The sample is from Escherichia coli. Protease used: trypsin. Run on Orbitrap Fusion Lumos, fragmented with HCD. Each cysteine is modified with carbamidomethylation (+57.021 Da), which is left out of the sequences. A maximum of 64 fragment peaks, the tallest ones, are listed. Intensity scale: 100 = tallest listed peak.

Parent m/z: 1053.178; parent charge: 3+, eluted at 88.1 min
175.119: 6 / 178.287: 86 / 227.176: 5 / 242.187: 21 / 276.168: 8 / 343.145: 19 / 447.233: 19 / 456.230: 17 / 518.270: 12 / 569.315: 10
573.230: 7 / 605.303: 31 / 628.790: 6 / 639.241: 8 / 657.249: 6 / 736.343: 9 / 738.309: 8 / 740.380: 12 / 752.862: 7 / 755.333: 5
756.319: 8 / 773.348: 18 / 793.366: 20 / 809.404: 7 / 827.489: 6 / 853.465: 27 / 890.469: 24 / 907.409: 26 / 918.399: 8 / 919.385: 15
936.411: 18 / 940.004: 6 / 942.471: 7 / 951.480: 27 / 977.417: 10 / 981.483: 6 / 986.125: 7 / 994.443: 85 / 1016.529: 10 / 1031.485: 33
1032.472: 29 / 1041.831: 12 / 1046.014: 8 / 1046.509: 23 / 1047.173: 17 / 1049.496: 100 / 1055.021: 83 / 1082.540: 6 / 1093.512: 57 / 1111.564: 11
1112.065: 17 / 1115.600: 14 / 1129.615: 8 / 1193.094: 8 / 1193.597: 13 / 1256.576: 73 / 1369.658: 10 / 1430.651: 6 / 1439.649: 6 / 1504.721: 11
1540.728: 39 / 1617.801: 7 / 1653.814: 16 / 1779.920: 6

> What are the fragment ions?
175.12 y1; 227.18 internal II; 276.17 y2; 343.15 internal PMN; 447.23 y4; 456.23 internal IPMN; 518.27 y5; 569.32 internal PMNII; 573.23 b5; 605.30 y6; 628.79 y12++; 657.25 b6-NH3; 736.34 y7; 755.33 b7-H2O; 756.32 b7-NH3; 773.35 b7; 793.37 y8; 907.41 y9; 918.40 b8-H2O; 919.39 b8-NH3; 936.41 b8; 977.42 y10-NH3; 981.48 y27+++; 994.44 y10; 1031.49 b9-H2O; 1032.47 b9-NH3; 1046.01 y20-H2O++; 1046.51 y20-NH3++; 1047.17 precursor-H2O+++; 1049.50 b9; 1055.02 y20++; 1093.51 y11; 1111.56 y21++; 1112.07 y21++ isotope; 1193.09 y22++; 1193.60 y22++ isotope; 1256.58 y12; 1369.66 y13; 1504.72 b13; 1540.73 y15; 1617.80 b14; 1653.81 y16

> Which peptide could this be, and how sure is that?
QSDNQTVYIPMNIIGNLYVSNGMSAGNTR - firm